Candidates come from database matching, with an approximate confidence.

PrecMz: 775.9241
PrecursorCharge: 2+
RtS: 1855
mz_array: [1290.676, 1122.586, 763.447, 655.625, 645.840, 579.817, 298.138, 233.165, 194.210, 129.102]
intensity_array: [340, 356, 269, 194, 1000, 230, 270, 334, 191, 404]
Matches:
#1 FLPAEMVNFNIKK - probable
Modifications: none | Formula: C73H115N17O18S | Calculated mass: 1549.8327 Da | Precursor error: +0.6 ppm | Bonds covered: 3 of 12 | From protein: FAD-dependent oxidoreductase (CPZ25_007860, A0A4P9C973) | Precursor neutral mass: 1549.834 Da | Order taken from the database: F1-L2, P3-A4, E5-V7, N8-K13
Peak assignments:
129.102: y(1)-H2O
233.165: a(2)
298.138: int PAE
645.840: y(11)^2+
763.447: y(6)
1122.586: y(9)
1290.676: y(11)

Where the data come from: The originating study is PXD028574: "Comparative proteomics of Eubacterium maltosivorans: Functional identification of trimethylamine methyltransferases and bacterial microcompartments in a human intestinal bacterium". Organism(s): Eubacterium maltosivorans. Eubacterium maltosivorans, a human gut bacterium, was grown on different quaternary amines (carnitine, choline, betaine) and a further condition to identify proteins such as trimethylamine methyltransferases and bacterial microcompartment proteins involved in their degradation. Each condition was done in two biological replicates and analysed by shotgun proteomics. Experimental condition: material: cells; medium: basal medium with 2.5 g/L peptone and 2.5 g/L yeast extract; time: late exponential phase. Digestion of the proteins employed trypsin. For these measurements the instrument was Orbitrap Exploris 480 and fragmentation was done by HCD.